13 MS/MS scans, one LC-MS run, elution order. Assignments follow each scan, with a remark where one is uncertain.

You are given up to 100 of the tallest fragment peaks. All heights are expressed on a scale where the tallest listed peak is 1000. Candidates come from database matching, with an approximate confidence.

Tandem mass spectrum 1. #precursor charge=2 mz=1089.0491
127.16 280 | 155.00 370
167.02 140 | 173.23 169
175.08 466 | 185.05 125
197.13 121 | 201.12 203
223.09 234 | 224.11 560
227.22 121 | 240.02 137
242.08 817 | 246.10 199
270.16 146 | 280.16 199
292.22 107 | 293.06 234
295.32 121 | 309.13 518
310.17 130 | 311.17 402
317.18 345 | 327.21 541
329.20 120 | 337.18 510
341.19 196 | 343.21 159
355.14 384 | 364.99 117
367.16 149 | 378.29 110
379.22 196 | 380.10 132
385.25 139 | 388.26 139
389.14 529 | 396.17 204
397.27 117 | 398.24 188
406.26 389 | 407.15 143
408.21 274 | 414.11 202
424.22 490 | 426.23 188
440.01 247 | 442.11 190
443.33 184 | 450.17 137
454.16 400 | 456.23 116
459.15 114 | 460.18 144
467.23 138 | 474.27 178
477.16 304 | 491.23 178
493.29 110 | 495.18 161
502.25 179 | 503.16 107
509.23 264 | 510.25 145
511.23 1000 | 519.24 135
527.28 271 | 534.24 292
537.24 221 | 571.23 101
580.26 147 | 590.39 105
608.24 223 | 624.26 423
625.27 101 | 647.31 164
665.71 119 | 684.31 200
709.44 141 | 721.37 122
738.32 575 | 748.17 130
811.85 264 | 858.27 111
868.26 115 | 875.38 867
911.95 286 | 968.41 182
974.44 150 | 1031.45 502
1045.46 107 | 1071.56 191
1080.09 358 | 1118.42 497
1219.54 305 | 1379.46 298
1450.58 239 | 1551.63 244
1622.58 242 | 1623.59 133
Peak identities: {"155.00": "b2", "175.08": "y1", "224.11": "b3-H2O", "242.08": "b3", "246.10": "y2", "317.18": "y3", "337.18": "b4-H2O", "355.14": "b4", "414.11": "a5", "424.22": "b5-H2O", "442.11": "b5", "454.16": "y4", "511.23": "y5", "527.28": "a6", "537.24": "b6-H2O", "608.24": "b7-H2O", "624.26": "y6", "625.27": "y6 isotope", "738.32": "y7", "811.85": "y16²⁺", "875.38": "y8", "911.95": "y18²⁺", "968.41": "y19²⁺", "974.44": "y9", "1031.45": "y10", "1080.09": "precursor-H2O²⁺", "1118.42": "y11", "1219.54": "y12", "1379.46": "y13", "1450.58": "y14", "1551.63": "y15", "1622.58": "y16", "1623.59": "y16 isotope"}
Peptide call: GPSISIATAC[Carbamidomethyl]TSGVHNIGHAAR (0.99)
PTMs: carbamidomethylation on C10 | Formula: C90H149N31O30S | Calculated monoisotopic mass: 2176.0807 Da | Mass error: +1.3 ppm

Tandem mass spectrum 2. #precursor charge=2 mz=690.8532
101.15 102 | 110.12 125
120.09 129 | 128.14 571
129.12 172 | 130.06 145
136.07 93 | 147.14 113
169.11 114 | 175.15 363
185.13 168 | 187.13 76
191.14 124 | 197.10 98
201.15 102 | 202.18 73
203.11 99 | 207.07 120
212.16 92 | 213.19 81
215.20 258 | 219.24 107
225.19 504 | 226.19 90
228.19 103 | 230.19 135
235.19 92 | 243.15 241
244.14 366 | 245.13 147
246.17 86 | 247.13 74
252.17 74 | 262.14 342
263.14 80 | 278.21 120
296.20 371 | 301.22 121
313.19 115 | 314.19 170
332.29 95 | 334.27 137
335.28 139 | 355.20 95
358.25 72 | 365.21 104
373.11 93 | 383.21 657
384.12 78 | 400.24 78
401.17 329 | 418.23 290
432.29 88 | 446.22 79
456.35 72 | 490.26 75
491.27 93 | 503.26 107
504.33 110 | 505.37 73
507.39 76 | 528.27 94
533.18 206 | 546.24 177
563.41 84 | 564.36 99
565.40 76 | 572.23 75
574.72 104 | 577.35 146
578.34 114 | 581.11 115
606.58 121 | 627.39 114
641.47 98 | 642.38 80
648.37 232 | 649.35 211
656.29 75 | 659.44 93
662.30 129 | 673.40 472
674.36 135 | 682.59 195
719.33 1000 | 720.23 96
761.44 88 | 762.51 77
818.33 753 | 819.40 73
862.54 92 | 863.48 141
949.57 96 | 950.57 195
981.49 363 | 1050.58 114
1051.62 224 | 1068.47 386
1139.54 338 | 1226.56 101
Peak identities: {"175.15": "y1 or a2", "185.13": "b2-H2O", "203.11": "b2", "262.14": "y2", "313.19": "b3-H2O", "314.19": "b3-NH3", "432.29": "b4", "490.26": "y4", "491.27": "a5", "577.35": "y5", "648.37": "y6", "761.44": "y7", "862.54": "y8", "949.57": "y9", "1050.58": "y10"}
Peptide call: TTQTSTIASIDSR (0.90)
PTMs: none | Formula: C55H97N17O24 | Calculated monoisotopic mass: 1379.6892 Da | Mass error: +1.9 ppm

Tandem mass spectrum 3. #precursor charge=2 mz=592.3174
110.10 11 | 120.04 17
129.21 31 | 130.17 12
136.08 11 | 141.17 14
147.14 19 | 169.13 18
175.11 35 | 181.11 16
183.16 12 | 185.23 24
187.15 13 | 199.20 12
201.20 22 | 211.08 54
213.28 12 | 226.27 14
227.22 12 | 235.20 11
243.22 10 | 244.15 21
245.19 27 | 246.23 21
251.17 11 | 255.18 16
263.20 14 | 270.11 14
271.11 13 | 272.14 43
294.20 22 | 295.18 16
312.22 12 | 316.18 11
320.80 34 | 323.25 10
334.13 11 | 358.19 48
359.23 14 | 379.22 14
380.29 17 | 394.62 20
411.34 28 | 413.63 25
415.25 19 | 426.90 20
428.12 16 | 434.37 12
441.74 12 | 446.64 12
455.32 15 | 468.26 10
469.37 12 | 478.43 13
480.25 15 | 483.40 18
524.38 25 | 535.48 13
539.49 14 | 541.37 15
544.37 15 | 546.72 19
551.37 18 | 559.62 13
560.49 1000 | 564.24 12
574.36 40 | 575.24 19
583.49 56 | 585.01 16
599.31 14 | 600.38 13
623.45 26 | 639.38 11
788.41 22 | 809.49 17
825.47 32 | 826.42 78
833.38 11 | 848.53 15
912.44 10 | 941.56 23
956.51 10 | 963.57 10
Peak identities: {"175.11": "y1", "211.08": "b2", "272.14": "y2", "320.80": "y5²⁺", "358.19": "b3", "359.23": "b3 isotope", "411.34": "y3-NH3", "413.63": "y7²⁺", "524.38": "y4-NH3", "583.49": "precursor-H2O²⁺", "623.45": "y5-NH3", "826.42": "y7"}
Peptide call: [Gln->pyro-Glu]-QVM[Oxidation]GEVIRPR (0.99)
PTMs: cyclisation to pyroglutamate on the N-terminus and oxidation on M3 | Formula: C50H86N16O15S | Calculated monoisotopic mass: 1182.6179 Da | Mass error: +2.0 ppm | From protein: UvsX protein (SPN3US_0216, G5DEV9)

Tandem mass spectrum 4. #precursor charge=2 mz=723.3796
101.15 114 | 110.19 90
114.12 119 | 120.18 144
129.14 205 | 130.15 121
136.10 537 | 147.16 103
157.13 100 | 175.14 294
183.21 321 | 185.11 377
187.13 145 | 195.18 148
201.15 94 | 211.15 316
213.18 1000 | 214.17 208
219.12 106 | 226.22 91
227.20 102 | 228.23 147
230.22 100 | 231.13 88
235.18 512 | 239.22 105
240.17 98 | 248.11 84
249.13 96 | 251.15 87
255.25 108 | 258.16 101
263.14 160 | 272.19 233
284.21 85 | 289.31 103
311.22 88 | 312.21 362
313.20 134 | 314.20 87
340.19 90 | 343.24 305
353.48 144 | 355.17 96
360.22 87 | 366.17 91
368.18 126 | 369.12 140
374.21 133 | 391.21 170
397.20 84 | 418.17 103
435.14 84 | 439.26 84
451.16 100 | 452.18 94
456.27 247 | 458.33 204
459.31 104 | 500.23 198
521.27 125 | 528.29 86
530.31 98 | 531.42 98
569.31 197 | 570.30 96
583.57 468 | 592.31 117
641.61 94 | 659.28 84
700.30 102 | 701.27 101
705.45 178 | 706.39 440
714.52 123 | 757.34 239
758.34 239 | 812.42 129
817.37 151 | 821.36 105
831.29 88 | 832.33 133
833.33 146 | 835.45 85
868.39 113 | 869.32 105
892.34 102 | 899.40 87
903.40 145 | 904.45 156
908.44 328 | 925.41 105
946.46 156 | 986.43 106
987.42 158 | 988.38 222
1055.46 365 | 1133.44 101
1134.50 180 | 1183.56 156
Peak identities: {"120.18": "immonium F", "175.14": "y1", "235.18": "a2", "263.14": "b2", "272.19": "y2", "343.24": "y3", "374.21": "b3-NH3", "391.21": "b3", "439.26": "y4-NH3 or b7²⁺", "456.27": "y4", "521.27": "b4-NH3", "528.29": "y9²⁺", "569.31": "y5", "570.30": "y5 isotope", "592.31": "y10²⁺", "706.39": "y6", "714.52": "precursor-H2O²⁺", "821.36": "y7", "908.44": "y8", "1055.46": "y9", "1183.56": "y10"}
Peptide call: YVQFSDHIIAPR (0.99)
PTMs: none | Formula: C67H100N18O18 | Calculated monoisotopic mass: 1444.7463 Da | Mass error: -1.1 ppm

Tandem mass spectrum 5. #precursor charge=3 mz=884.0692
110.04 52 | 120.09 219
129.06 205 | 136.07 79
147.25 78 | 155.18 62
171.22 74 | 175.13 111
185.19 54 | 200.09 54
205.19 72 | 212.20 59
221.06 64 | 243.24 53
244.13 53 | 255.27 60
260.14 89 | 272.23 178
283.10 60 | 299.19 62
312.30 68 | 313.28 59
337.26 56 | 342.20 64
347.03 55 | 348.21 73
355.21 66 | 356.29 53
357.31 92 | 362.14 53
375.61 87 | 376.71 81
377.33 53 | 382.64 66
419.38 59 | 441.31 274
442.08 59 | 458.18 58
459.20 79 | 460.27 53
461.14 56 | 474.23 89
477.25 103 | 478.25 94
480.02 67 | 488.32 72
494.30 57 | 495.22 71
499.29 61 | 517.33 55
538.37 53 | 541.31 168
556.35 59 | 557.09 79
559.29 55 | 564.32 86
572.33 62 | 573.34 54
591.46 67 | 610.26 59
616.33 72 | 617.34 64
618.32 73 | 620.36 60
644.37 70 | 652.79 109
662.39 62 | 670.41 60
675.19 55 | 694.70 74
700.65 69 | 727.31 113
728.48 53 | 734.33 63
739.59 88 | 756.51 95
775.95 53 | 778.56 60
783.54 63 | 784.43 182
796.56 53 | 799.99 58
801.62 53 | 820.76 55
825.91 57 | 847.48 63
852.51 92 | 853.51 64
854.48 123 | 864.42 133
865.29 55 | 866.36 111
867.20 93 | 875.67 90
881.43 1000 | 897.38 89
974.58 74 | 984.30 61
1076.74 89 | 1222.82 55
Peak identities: {"120.09": "immonium F", "136.07": "immonium Y", "175.13": "y1", "260.14": "b2", "272.23": "y2-NH3", "441.31": "y8²⁺", "459.20": "y4-H2O", "477.25": "y4", "564.32": "y5", "727.31": "y6", "728.48": "y6 isotope", "784.43": "y7", "864.42": "y8-NH3 or y16-H2O²⁺", "881.43": "y8"}
Peptide call: MKDELSNSQTFM[Oxidation]GGNIPGYSSTNR (0.90)
PTMs: oxidation on M12 | Formula: C109H172N32O41S2 | Calculated monoisotopic mass: 2649.1799 Da | Mass error: +2.2 ppm

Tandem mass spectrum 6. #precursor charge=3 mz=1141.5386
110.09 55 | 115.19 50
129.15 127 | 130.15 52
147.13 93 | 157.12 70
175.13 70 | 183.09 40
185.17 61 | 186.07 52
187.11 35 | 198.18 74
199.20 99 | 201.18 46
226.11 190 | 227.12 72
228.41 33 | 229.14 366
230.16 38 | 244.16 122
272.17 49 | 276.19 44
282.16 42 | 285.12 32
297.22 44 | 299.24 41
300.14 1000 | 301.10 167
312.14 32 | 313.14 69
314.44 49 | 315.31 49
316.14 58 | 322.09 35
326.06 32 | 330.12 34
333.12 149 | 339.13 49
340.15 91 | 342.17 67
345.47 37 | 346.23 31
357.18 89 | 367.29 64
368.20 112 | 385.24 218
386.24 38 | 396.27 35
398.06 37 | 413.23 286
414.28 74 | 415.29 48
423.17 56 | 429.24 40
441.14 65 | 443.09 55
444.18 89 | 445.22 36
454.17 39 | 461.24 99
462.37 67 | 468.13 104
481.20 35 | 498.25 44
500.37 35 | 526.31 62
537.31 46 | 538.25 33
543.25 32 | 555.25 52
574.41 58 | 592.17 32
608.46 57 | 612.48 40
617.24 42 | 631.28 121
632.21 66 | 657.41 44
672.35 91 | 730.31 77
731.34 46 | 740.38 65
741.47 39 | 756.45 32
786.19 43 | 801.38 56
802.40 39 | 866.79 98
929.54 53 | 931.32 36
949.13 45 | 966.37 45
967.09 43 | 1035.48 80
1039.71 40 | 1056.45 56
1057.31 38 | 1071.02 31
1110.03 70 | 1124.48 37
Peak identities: {"129.15": "y1-H2O", "147.13": "y1", "229.14": "b2", "272.17": "a3", "276.19": "y2", "282.16": "b3-H2O", "300.14": "b3", "333.12": "y3", "385.24": "a4", "413.23": "b4", "414.28": "b4 isotope", "444.18": "y4-NH3", "445.22": "y4-NH3 isotope", "461.24": "y4", "526.31": "b5", "574.41": "y5", "631.28": "y6", "632.21": "y6 isotope", "730.31": "y7", "731.34": "y7 isotope", "801.38": "y8", "866.79": "y16²⁺", "1056.45": "y19²⁺"}
Peptide call: IDAILPQSQC[Carbamidomethyl]GQC[Carbamidomethyl]GYPGC[Carbamidomethyl]RPYAEAVGLQGEK (0.99)
PTMs: carbamidomethylation on C10, carbamidomethylation on C13 and carbamidomethylation on C18 | Formula: C145H228N42O48S3 | Calculated monoisotopic mass: 3421.5853 Da | Mass error: +2.5 ppm

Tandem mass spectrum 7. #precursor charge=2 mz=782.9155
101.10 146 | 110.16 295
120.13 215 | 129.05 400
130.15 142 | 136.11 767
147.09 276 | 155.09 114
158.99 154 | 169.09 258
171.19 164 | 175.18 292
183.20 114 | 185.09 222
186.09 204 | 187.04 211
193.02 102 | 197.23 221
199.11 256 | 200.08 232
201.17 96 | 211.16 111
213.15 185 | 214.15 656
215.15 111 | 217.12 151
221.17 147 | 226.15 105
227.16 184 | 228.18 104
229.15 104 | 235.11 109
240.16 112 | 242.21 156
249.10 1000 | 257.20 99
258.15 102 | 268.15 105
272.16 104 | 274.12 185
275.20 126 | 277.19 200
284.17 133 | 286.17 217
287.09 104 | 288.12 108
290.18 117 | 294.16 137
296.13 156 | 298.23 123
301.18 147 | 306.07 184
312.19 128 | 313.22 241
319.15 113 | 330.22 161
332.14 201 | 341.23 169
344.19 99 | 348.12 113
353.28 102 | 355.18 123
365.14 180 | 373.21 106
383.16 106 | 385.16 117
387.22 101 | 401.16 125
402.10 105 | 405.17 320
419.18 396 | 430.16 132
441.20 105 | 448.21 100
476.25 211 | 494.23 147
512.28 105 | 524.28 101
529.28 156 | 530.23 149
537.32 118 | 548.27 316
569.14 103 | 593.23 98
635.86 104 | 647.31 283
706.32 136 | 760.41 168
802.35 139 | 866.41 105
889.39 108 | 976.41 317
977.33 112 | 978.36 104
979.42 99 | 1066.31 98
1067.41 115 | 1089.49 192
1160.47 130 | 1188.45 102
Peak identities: {"129.05": "y1-H2O", "147.09": "y1", "249.10": "a2", "258.15": "y2-NH3", "275.20": "y2", "277.19": "b2", "332.14": "y3", "387.22": "b3-H2O", "401.16": "y4-H2O", "405.17": "b3", "419.18": "y4", "448.21": "a4", "476.25": "b4", "548.27": "y5", "647.31": "y6", "760.41": "y7", "889.39": "y8", "976.41": "y9", "977.33": "y9 isotope", "1089.49": "y10"}
Peptide call: YIQALSEIVESGQK (0.99)
PTMs: none | Formula: C69H113N17O24 | Calculated monoisotopic mass: 1563.8144 Da | Mass error: +1.3 ppm

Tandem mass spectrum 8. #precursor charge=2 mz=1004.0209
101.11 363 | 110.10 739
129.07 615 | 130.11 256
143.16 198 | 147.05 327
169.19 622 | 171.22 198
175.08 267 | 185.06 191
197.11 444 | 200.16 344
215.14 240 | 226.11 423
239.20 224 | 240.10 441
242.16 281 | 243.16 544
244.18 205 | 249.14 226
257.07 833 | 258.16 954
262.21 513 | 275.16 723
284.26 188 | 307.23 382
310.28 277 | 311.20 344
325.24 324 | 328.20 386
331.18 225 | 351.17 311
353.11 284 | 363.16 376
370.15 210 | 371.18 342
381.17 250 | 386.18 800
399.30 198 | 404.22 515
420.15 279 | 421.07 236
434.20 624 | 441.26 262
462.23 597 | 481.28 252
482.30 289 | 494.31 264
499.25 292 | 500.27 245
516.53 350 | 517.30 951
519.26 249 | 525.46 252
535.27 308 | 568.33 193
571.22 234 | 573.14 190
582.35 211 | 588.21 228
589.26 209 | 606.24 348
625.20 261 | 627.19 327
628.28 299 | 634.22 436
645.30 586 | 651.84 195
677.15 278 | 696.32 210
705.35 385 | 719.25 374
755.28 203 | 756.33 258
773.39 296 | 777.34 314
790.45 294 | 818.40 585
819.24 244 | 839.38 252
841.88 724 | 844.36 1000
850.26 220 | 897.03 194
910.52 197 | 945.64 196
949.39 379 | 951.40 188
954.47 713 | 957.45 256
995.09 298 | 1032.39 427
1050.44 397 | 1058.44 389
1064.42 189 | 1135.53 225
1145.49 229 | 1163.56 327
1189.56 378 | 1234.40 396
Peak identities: {"110.10": "immonium H", "129.07": "y1-H2O", "147.05": "y1", "169.19": "a2", "197.11": "b2", "275.16": "y2", "325.24": "b3", "404.22": "y3", "462.23": "b4", "499.25": "y4-H2O", "517.30": "y4", "519.26": "b5", "634.22": "b6", "645.30": "y5", "651.84": "y11²⁺", "705.35": "b7", "756.33": "y6-NH3", "773.39": "y6", "790.45": "a8", "818.40": "b8", "819.24": "b8 isotope", "841.88": "y15²⁺", "844.36": "y7", "949.39": "b9", "954.47": "y17²⁺", "957.45": "y8", "995.09": "precursor-H2O²⁺", "1050.44": "b10", "1058.44": "y9", "1145.49": "b11-H2O", "1163.56": "b11", "1189.56": "y10"}
Peptide call: VPQHGDALMTIAQQLEQK (0.99)
PTMs: none | Formula: C86H143N25O28S | Calculated monoisotopic mass: 2006.0255 Da | Mass error: +0.9 ppm

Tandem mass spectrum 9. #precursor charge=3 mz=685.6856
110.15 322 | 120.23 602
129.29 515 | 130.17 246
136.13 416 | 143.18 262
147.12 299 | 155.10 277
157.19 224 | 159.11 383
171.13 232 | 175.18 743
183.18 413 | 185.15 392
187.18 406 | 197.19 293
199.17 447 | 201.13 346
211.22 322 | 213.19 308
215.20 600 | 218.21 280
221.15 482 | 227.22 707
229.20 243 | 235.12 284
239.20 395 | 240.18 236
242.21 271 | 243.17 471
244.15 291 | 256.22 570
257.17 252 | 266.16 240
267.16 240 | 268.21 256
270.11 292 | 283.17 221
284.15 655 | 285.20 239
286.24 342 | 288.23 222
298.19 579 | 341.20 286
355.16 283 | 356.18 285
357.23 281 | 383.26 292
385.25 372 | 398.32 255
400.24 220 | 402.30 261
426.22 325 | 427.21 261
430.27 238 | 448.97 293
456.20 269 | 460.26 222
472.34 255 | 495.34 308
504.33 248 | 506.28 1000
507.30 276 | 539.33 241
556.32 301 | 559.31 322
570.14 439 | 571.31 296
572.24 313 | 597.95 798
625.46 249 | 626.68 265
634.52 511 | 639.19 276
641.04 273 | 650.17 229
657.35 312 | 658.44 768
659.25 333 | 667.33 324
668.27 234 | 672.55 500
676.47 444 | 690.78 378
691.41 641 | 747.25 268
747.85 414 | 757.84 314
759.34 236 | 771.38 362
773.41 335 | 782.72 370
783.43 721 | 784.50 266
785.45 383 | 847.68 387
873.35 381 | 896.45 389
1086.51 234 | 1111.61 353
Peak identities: {"157.19": "y1-H2O", "175.18": "y1", "270.11": "y2-H2O", "288.23": "y2", "385.25": "y3", "472.34": "y4", "504.33": "b4", "556.32": "y11²⁺", "658.44": "y6", "659.25": "y6 isotope", "771.38": "y7", "1111.61": "y11"}
Peptide call: MC[Carbamidomethyl]PDAQGALPGSVISVSPLR (0.99)
PTMs: carbamidomethylation on C2 | Formula: C87H147N25O28S2 | Calculated monoisotopic mass: 2054.0289 Da | Mass error: +3.0 ppm

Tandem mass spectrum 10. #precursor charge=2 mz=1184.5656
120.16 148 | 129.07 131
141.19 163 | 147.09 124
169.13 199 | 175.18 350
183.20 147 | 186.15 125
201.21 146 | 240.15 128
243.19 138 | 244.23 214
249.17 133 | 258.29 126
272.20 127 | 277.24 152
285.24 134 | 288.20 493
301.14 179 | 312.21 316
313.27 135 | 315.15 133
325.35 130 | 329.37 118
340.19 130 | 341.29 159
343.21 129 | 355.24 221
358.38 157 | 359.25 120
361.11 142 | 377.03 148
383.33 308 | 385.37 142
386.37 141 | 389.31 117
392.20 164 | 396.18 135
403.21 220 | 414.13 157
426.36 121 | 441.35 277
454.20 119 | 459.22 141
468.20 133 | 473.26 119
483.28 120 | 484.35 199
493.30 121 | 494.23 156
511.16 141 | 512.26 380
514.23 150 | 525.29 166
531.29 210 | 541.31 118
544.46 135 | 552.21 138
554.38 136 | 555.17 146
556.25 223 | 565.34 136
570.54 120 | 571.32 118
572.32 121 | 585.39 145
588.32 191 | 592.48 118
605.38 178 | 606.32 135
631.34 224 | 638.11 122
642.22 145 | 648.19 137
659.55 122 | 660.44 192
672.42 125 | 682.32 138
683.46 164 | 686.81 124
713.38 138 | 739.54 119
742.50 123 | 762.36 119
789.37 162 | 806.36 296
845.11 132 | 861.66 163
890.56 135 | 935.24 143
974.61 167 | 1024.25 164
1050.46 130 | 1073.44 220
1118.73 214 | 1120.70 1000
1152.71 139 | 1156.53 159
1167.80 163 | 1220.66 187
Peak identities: {"120.16": "immonium F", "141.19": "a2", "169.13": "b2", "175.18": "y1", "240.15": "a3", "288.20": "y2", "355.24": "a4", "383.33": "b4", "403.21": "y3", "494.23": "b5-H2O", "512.26": "b5", "531.29": "y4", "631.34": "a6", "660.44": "y5", "789.37": "y6", "806.36": "b7", "974.61": "y8", "1073.44": "y9", "1220.66": "y10"}
Peptide call: APVDEFFENVM[Oxidation]VNAEEKDIR (0.99)
PTMs: oxidation on M11 | Formula: C103H158N26O36S | Calculated monoisotopic mass: 2367.1053 Da | Mass error: +4.8 ppm

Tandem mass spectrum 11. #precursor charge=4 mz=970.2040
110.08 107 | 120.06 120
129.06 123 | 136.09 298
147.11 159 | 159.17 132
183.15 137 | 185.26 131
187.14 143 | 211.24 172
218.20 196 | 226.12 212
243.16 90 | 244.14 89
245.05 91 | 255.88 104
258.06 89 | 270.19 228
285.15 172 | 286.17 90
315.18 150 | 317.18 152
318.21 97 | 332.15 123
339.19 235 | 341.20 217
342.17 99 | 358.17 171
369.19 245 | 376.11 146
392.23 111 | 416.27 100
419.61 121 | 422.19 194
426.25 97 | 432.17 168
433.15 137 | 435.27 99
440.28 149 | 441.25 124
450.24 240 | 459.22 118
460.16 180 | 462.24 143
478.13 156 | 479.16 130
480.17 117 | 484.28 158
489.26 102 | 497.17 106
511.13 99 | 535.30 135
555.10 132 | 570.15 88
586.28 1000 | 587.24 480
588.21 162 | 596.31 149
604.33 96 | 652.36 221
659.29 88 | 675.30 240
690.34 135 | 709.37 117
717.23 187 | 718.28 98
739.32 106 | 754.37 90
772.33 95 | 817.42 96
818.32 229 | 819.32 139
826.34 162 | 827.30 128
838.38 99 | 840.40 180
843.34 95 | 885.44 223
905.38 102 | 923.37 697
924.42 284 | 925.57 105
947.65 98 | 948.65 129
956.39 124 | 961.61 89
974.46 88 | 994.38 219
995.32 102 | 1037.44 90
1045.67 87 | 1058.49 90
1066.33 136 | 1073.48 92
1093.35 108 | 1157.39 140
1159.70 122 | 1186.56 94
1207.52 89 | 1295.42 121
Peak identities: {"110.08": "immonium H", "129.06": "y1-H2O", "136.09": "immonium Y", "147.11": "y1", "218.20": "y2", "258.06": "b3", "315.18": "b4", "317.18": "y3", "432.17": "y4", "460.16": "b5-H2O", "478.13": "b5", "489.26": "y5", "586.28": "y6", "587.24": "y6 isotope", "675.30": "a7", "717.23": "y7", "718.28": "y7 isotope", "818.32": "y8", "819.32": "y8 isotope", "956.39": "b10-H2O", "974.46": "b10", "1073.48": "b11 or y22²⁺", "1186.56": "b12 or b24²⁺", "1207.52": "y12"}
Peptide call: TGVGYPQLSAVIEC[Carbamidomethyl]ADAAHGLGGM[Oxidation]IVSDGGC[Carbamidomethyl]TMPGDVAK (0.90)
PTMs: carbamidomethylation on C14, oxidation on M24 and carbamidomethylation on C31 | Formula: C162H261N45O57S4 | Calculated monoisotopic mass: 3876.7791 Da | Mass error: +2.0 ppm

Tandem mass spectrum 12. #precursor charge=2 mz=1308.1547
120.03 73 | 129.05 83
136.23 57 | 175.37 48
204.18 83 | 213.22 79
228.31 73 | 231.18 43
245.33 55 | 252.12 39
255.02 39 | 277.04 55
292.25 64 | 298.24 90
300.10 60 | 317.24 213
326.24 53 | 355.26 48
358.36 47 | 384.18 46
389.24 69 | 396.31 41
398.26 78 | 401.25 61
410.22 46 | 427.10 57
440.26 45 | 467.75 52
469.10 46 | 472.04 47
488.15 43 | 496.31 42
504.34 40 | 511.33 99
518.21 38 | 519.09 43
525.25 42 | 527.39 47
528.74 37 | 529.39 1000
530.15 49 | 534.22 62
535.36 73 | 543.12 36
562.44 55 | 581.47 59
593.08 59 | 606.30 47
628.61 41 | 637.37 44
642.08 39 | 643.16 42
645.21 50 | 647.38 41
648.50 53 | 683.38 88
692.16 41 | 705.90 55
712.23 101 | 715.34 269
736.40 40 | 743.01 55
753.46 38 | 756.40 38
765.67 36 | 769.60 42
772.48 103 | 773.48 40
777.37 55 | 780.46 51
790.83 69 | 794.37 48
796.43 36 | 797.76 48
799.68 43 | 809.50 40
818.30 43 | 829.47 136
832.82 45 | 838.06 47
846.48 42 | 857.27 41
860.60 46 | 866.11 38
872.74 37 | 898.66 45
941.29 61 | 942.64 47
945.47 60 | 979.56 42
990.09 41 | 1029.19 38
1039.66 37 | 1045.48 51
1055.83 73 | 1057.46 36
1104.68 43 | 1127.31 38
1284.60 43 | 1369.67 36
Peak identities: {"120.03": "immonium F", "129.05": "y1-H2O", "204.18": "y2", "228.31": "b2", "317.24": "y3", "488.15": "b4", "511.33": "y5-H2O", "529.39": "y5", "715.34": "y7", "736.40": "b7-NH3", "753.46": "b7", "829.47": "y8", "942.64": "y9"}
Peptide call: NIMEAHGLTNANFM[Oxidation]IINSVPDLGK (0.80) or NIM[Oxidation]EAHGLTNANFMIINSVPDLGK (0.15)
The site of the modification is ambiguous.
From protein: Uncharacterized protein (SPN3US_0022, G5DEB5)

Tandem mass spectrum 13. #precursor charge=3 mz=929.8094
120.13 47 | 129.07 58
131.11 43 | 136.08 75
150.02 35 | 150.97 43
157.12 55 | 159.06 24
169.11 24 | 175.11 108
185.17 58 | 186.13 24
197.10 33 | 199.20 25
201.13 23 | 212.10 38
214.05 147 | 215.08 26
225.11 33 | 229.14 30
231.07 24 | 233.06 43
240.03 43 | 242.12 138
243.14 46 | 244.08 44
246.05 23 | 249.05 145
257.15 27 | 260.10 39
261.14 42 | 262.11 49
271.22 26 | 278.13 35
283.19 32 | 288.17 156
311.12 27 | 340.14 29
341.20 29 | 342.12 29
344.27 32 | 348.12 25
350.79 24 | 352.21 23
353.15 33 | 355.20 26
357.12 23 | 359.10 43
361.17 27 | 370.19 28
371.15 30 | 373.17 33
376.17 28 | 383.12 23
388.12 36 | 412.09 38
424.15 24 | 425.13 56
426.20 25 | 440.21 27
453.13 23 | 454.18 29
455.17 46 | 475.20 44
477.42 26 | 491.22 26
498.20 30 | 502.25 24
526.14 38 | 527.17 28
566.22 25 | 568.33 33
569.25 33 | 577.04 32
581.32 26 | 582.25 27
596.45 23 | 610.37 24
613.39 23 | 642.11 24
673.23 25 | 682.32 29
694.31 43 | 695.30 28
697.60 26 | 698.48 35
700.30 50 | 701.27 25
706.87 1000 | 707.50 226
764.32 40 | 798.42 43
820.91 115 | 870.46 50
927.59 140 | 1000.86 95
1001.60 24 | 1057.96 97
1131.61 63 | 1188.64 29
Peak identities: {"120.13": "immonium F", "136.08": "immonium Y", "159.06": "immonium W", "175.11": "y1", "249.05": "b2", "361.17": "y2", "412.09": "b3", "526.14": "b4", "673.23": "b5", "706.87": "y12²⁺", "798.42": "y7", "820.91": "y14²⁺", "927.59": "y16²⁺", "1000.86": "y17²⁺", "1057.96": "y18²⁺"}
Peptide call: TM[Oxidation]YNFNFNVLDPYVVRPVAVAWR (0.99)
PTMs: oxidation on M2 | Formula: C131H191N33O33S | Calculated monoisotopic mass: 2786.4003 Da | Mass error: +2.2 ppm

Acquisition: Derived from Salmonella phage SPN3US. Recorded for this sample: material: cells; medium: M9CA medium with glucose. Protein cleavage by trypsin. Note that the instrument was Orbitrap Fusion Lumos. The fragment scans are low resolution (about ±0.5 m/z).